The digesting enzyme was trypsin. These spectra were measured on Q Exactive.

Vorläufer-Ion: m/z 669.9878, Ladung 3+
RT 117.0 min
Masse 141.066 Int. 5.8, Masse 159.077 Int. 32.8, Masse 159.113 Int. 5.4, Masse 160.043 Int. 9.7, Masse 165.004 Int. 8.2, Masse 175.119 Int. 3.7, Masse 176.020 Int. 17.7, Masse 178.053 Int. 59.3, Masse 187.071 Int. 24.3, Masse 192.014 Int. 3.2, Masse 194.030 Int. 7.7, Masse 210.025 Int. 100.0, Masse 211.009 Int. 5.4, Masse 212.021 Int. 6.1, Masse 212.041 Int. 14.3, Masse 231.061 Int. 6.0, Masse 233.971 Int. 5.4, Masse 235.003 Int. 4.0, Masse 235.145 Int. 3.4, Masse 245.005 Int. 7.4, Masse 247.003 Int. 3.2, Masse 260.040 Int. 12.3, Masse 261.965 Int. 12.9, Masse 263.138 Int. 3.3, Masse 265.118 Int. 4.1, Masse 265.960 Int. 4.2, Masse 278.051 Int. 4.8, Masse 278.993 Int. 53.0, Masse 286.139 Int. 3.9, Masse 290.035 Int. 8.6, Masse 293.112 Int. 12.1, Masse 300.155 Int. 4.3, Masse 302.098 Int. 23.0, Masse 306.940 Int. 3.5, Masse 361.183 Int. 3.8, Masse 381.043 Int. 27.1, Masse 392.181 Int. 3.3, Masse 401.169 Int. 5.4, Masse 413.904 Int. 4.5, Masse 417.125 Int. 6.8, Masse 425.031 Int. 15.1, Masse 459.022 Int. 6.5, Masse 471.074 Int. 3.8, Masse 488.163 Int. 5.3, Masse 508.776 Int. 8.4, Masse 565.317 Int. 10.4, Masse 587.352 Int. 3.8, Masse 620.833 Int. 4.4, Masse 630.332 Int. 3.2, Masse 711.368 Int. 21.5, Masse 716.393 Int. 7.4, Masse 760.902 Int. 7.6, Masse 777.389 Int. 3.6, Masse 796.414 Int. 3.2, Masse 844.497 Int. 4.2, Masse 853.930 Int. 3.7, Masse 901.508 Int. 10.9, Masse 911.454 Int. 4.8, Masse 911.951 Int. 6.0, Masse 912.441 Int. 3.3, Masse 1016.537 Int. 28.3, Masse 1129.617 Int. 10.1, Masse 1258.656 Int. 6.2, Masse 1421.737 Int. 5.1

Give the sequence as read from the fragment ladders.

Precursor: m/z 669.9878; charge: 3+; neutral mass: 2006.942 Da.

The y series is read from the C-terminus and starts from water plus a proton (19.018):
y1 175.119: +156.101 = R
y 361.183: +186.064 = a gap that may be W, or A + D, or E + G (this step gives no order)
y 587.352: +226.169 = a mass that would fit L/I + L/I
y 716.393: +129.041 = E
y 844.497: +128.104 = K
y 901.508: +57.011 = G
y 1016.537: +115.029 = a mass that would fit D
y 1129.617: +113.080 = L/I
y 1258.656: +129.039 = E
y 1421.737: +163.081 = Y
The gap from the last y ion to the whole peptide (MH+) is 586.21, which corresponds to a gap that this step does not resolve

The b ions, taken from the N-terminus, build up from a proton (1.007):
b 187.071: +186.064 = a gap that may be W, or A + D, or E + G (this step gives no order)
b 302.098: +115.027 = D
b 417.125: +115.027 = D
b 488.163: +71.038 = A

Between the cleavages of b 488.163 and y 1421.737, by the precursor mass: 99.06 = V

Combined: [gap 186.064]DDAVYEL[gap 115.029]GKE[gap 226.169][gap 186.064]R. These steps give only the mass of each gap. Leu and Ile weigh the same, so both are written L.

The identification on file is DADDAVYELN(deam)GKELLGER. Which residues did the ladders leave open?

Gap 186.064 -> DA (186.064)
Gap 115.029 -> N(deam) (115.027)
Gap 226.169 -> LL (226.168)
Gap 186.064 -> GE (186.064)
Calculated mass 2006.943 Da; observed 2006.942 Da.

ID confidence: 0.99
Identified fragments: 175.12 -> y1 +R; 361.18 -> y3 +GE; 587.35 -> y5 +LL; 716.39 -> y6 +E; 844.50 -> y7 +K; 901.51 -> y8 +G; 1016.54 -> y9 +N(deam); 508.78 -> y9²⁺; 1129.62 -> y10 +L; 565.32 -> y10²⁺; 1258.66 -> y11 +E; 1421.74 -> y12 +Y; 711.37 -> y12²⁺; 760.90 -> y13²⁺ +V; 796.41 -> y14²⁺ +A; 853.93 -> y15²⁺ +D; 911.45 -> y16²⁺ +D; 187.07 -> b2 +DA; 302.10 -> b3 +D; 417.13 -> b4 +D; 488.16 -> b5 +A; 620.83 -> y11-H2O²⁺; 159.08 -> a2; 286.14 -> internal DAV; 300.16 -> internal LGE; 392.18 -> internal VYE; 401.17 -> internal DDAV; 911.95 -> y16²⁺ isotope